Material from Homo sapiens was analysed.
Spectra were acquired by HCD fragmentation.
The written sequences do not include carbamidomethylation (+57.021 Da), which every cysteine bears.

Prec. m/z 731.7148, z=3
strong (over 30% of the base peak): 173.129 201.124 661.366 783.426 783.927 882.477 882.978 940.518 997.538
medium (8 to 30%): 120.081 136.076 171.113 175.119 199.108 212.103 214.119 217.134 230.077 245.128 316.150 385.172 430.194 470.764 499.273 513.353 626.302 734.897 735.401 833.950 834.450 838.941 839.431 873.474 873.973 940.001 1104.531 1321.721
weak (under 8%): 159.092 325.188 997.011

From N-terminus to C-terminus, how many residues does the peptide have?
The peptide has 20 residues.

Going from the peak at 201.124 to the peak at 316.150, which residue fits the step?
The interval measures 115.026 and matches aspartate (D), residue mass 115.027.

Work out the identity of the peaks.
[(175.12, "y1+ +R"), (513.35, "y4+ +PLK"), (940.52, "y8+"), (470.76, "y8++"), (997.54, "y9+ +G"), (499.27, "y9++"), (1321.72, "y12+ +PNL"), (661.37, "y12++"), (734.90, "y13++ +F"), (783.43, "y14++ +P"), (833.95, "y15++ +T"), (882.48, "y16++ +P"), (997.01, "y18++ +DN"), (201.12, "b2+ +SL"), (316.15, "b3+ +D"), (430.19, "b4+ +N"), (873.47, "y16-H2O++"), (173.13, "a2+"), (171.11, "internal LG"), (199.11, "internal PT"), (212.10, "internal NP"), (217.13, "internal PF-CO"), (230.08, "internal DN"), (245.13, "internal PF"), (325.19, "internal PNL"), (120.08, "F immonium"), (735.40, "y13++ isotope"), (783.93, "y14++ isotope"), (834.45, "y15++ isotope"), (873.97, "y16-H2O++ isotope"), (882.98, "y16++ isotope")]

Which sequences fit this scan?
SLDNPTPFPNLGPSENPLKR, probability 99%

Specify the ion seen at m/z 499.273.
The peak at m/z 499.273 comes from y9++, that is, the last 9 residues (GPSENPLKR), charge 2+.

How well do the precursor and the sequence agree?
The error is 0.0 ppm, given a calculated m/z of 731.7148.

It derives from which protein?
Interferon regulatory factor 3 (IRF3, Q14653), residues 175 to 194.

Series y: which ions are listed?
y1, y4, y8, y9, y12, y13, y14, y15, y16 and y18.